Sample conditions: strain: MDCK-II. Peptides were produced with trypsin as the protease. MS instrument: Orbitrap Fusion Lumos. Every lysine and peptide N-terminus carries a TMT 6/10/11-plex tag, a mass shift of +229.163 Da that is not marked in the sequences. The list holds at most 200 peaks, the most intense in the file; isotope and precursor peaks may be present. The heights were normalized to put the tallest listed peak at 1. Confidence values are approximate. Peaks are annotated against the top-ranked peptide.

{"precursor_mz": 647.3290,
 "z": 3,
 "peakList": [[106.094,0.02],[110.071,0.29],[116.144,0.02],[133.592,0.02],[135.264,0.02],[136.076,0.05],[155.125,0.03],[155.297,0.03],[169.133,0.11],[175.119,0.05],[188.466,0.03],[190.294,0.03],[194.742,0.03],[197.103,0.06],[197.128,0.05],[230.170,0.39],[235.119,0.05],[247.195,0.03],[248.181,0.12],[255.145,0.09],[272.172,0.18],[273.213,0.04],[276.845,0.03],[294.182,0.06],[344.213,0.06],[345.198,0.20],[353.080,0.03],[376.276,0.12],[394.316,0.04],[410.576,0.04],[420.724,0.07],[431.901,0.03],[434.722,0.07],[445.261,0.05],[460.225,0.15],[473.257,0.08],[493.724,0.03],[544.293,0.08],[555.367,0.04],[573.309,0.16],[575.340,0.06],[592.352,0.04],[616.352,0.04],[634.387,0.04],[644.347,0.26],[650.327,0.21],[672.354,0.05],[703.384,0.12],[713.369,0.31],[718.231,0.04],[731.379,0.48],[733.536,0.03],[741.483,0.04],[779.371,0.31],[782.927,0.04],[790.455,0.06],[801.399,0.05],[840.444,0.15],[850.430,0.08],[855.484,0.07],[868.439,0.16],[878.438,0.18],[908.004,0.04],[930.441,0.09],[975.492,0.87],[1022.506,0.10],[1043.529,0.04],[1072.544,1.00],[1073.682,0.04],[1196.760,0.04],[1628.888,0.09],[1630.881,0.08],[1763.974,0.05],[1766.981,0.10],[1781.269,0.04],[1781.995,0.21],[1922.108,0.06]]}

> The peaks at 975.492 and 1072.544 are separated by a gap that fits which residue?
For a gap of 97.052, the match is proline (P), with residue mass 97.053.

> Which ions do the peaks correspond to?
y1 (175.119) | y2 (272.172) | y6 (650.327) | y7 (779.371) | y8 (878.438) | y9 (975.492) | y10 (1072.544) | b1 (345.198) | b2 (460.225) | b3 (573.309) | b4 (644.347) | b5 (731.379) | b6 (868.439) | b6(2+) (434.722) | y2-NH3 (255.145) | b5-H2O (713.369) | b6-H2O (850.430) | a4 (616.352) | a5 (703.384) | a6 (840.444) | int PV-CO (169.133) | int PV (197.128) | int HP (235.119) | int PPV (294.182) | immonium H (110.071) | immonium Y (136.076) | cleaved tag (230.170)

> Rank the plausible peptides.
N[Deamidated]DIASHPPVEGSYAPR
Probability correct: 0.98

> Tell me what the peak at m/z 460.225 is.
The signal at m/z 460.225 is annotated b2: the first 2 residues (ND), charge 1+.